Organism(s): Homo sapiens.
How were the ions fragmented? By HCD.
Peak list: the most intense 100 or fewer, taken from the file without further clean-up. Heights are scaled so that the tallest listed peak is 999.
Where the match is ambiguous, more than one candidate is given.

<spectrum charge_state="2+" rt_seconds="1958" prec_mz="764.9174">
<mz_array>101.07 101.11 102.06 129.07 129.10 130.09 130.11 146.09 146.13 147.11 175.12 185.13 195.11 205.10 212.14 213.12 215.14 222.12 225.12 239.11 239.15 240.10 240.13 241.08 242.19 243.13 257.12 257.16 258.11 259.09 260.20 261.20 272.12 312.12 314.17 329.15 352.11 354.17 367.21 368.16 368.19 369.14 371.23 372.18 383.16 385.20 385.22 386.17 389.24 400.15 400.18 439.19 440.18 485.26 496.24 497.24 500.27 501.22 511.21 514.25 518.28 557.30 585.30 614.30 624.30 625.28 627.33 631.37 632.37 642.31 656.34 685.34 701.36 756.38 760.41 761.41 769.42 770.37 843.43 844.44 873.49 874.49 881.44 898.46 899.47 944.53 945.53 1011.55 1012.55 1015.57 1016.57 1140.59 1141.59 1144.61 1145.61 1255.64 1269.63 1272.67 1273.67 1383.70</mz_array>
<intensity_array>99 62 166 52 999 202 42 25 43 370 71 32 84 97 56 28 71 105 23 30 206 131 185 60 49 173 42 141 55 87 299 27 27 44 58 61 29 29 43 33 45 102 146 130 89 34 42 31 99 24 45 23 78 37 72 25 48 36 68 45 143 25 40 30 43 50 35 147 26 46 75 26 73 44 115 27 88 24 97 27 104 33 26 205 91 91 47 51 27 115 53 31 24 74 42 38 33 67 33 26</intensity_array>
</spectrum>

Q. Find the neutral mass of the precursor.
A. Take the m/z, subtract 1.00728, multiply what remains by 2, and you get 1527.820 Da.

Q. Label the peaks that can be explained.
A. 147.11 y1 +K, 260.20 y2 +L, 389.24 y3 +E, 518.28 y4 +E, 631.37 y5 +L, 760.41 y6 +E, 873.49 y7 +L, 944.53 y8 +A, 1015.57 y9 +A, 1144.61 y10 +E, 1272.67 y11 +Q, 257.16 b2 +KQ, 385.22 b3 +Q, 585.30 b5 +EA, 656.34 b6 +A, 769.42 b7 +L, 898.46 b8 +E, 1011.55 b9 +L, 1140.59 b10 +E, 1269.63 b11 +E, 129.10 y1-H2O, 130.09 y1-NH3, 242.19 y2-H2O, 371.23 y3-H2O, 500.27 y4-H2O, 1255.64 y11-NH3, 1383.70 y12-NH3, 239.15 b2-H2O, 240.13 b2-NH3, 367.21 b3-H2O, 368.19 b3-NH3, 881.44 b8-NH3, 101.11 a1, 557.30 a5, 185.13 internal-AL, 215.14 internal-LE-CO, 225.12 internal-LE-H2O, 240.10 internal-QE-H2O, 241.08 internal-EE-H2O, 243.13 internal-LE, 257.12 internal-QQ, 258.11 internal-QE, 259.09 internal-EE, 272.12 internal-EAA, 314.17 internal-ALE, 329.15 internal-QEA, 354.17 internal-ELE-H2O, 368.16 internal-QQE-H2O, 372.18 internal-ELE, 386.17 internal-QQE, 400.18 internal-QEAA, 485.26 internal-LELE, 501.22 internal-ELEE, 101.07 imm. Q, 102.06 imm. E, 130.11 y1-H2O iso1, 261.20 y2 iso1, 632.37 y5 iso1, 761.41 y6 iso1, 874.49 y7 iso1, 899.47 b8 iso1, 945.53 y8 iso1, 1012.55 b9 iso1, 1016.57 y9 iso1, 1141.59 b10 iso1, 1145.61 y10 iso1, 1273.67 y11 iso1

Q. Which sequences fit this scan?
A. KQQEAALELEELK
Estimated probability: 99%